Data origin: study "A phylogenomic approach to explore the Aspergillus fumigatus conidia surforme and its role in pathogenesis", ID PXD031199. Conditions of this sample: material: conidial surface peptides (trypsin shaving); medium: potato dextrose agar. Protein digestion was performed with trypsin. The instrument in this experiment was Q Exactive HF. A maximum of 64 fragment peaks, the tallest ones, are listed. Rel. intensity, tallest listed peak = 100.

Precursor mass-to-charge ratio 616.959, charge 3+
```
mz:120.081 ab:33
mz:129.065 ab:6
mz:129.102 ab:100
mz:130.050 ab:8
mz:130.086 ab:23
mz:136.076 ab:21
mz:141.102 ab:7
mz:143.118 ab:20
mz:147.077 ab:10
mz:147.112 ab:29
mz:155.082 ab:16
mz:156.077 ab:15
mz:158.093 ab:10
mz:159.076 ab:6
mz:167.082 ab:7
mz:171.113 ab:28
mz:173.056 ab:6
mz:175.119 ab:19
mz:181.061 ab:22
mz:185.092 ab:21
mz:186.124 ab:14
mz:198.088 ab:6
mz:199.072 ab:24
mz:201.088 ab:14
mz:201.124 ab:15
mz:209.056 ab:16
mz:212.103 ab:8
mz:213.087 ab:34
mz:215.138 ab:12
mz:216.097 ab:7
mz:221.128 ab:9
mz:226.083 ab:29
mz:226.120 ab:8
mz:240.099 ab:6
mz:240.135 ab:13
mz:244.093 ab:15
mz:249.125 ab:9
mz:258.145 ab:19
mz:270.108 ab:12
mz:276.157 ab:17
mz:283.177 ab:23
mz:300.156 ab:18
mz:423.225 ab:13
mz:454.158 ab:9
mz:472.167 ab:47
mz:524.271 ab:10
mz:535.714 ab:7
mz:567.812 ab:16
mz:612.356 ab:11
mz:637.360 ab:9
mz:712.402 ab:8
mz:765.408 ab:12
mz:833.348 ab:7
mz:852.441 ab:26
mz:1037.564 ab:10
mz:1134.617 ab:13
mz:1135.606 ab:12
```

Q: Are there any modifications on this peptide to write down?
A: No, nothing to report.

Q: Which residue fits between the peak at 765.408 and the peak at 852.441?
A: The spacing comes out at 87.033. That corresponds to serine (S), residue mass 87.032.

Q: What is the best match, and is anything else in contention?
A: ENPDGSDPGKSGALTFEK [firm]

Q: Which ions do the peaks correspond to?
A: 147.112 y1 +K; 276.157 y2 +E; 423.225 y3 +F; 524.271 y4 +T; 637.360 y5 +L; 765.408 y7 +GA; 852.441 y8 +S; 1037.564 y10 +GK; 1134.617 y11 +P; 567.812 y11^2+; 244.093 b2 +EN; 129.102 y1-18; 130.086 y1-17; 258.145 y2-18; 226.083 b2-18; 216.097 a2; 270.108 int PDG; 283.177 int PGK; 472.167 int PDGSD; 120.081 immonium F

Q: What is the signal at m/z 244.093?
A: m/z 244.093 is due to b2, that is, the first 2 residues (EN), charge 1+.